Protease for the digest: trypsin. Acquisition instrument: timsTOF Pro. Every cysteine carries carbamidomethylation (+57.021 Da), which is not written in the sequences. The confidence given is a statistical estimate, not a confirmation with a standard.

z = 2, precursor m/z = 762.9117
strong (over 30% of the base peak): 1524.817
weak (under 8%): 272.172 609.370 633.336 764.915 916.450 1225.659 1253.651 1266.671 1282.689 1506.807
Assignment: LEPLRPAPSYEPR
How sure: 0.90
Chemical formula: C69H109N19O20
Matched intensity: 97%
Backbone bonds with an ion: 3 of 12
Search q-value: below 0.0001
Measured neutral mass: 1523.809 Da
Order taken from the database: L1-E2, P3-R5, P6-E11, P12-R13
Annotated peaks:
y2 272.172
b5 609.370
y11-17^2+ 633.336
y8 916.450
a11 1225.659
b11 1253.651
y11 1282.689
precursor 1524.817